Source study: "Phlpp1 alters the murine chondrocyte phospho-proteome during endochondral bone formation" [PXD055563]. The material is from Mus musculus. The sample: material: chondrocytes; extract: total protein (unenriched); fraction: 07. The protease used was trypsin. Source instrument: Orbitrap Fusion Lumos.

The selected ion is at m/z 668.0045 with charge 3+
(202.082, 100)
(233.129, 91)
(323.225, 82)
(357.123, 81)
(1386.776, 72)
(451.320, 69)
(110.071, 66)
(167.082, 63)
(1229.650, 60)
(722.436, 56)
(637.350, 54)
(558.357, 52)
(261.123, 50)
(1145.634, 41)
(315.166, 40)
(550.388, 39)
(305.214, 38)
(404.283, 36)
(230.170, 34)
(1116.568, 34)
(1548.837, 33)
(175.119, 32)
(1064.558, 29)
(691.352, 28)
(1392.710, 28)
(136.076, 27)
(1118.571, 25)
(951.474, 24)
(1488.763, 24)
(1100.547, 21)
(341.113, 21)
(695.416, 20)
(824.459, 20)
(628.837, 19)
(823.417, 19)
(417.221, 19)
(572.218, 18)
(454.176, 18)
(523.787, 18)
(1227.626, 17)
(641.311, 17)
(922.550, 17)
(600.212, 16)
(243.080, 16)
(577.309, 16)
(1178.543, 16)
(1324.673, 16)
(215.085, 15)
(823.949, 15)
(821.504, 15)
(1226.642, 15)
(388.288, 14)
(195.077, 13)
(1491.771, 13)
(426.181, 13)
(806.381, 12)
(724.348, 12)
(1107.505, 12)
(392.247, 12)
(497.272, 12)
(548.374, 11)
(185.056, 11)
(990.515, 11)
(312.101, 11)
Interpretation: (+304.21)-VPGHEASVDDNPFGTR
Confidence: 99%
Mods: a TMTpro tag on the N-terminus; Chemical formula: C80[13C]7H133N23[15N]2O29; Error: +2.0 ppm; Source protein: Liprin-beta-1 (Ppfibp1, Q8C8U0); Organism: Mus musculus
Interpreted peaks:
110.071	imm. H
558.357	b3
305.214	tag ion
404.283	b1
175.119	y1
691.352	y6
695.416	b4
824.459	b5
577.309	y5
1178.543	y11
806.381	y7
1107.505	y10